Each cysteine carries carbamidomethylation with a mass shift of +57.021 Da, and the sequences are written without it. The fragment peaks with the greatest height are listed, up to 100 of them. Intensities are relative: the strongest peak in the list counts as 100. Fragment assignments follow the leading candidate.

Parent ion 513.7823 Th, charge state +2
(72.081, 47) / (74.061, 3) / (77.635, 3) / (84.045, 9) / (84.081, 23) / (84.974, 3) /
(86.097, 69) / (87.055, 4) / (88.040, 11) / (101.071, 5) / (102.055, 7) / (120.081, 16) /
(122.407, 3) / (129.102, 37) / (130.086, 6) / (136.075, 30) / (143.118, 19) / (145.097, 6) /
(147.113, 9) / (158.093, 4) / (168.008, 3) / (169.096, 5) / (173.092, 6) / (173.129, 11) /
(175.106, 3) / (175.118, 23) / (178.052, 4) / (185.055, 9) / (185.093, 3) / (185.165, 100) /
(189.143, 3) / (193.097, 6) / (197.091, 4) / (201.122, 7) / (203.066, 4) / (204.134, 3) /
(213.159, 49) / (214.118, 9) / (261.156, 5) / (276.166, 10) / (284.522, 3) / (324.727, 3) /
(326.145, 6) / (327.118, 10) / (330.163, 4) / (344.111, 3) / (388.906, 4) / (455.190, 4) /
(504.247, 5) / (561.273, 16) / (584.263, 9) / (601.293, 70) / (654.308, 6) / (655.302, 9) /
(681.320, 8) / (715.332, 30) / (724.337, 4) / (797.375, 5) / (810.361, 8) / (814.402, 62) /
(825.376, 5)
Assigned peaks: 72.081 (Imm-V); 84.045 (Imm-E-H2O); 84.081 (Imm-K-NH3); 86.097 (Imm-L/I); 87.055 (Imm-N); 102.055 (Imm-E); 129.102 (y1-H2O); 130.086 (y1-NH3); 147.113 (y1); 185.165 (a2); 213.159 (b2); 214.118 (VN internal); 326.145 (NPN internal); 455.190 (PNNE internal); 504.247 (y4); 584.263 (y5-NH3); 601.293 (y5); 715.332 (y6); 797.375 (y7-NH3); 814.402 (y7)
Interpretation: VIVNPNNEK
Estimated confidence: 99%
Not ruled out: none
Modifications: none
Formula: C44H75N13O15
Monoisotopic mass: 1025.5506 Da
Mass error: -0.5 ppm
Cleavages seen: 5 of 8
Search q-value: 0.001
From protein: Por secretion system C-terminal sorting domain-containing protein (SAMN05444388_109107, A0A1M5S303)
Taxon: Flavobacterium johnsoniae
Observed mass: 1025.550 Da

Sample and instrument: Source species: Flavobacterium johnsoniae. Experimental condition: strain: CJ1827 (streptomycin-resistant derivative of ATCC 17061); material: cell lysate; medium: Casitone Yeast Extract (CYE); extract: anti-GFP co-immunoprecipitation after DSSO cross-linking. Proteins were proteolysed with trypsin. The mass spectrometer was Q Exactive Plus. Note that fragments of known charge are reported as if singly charged.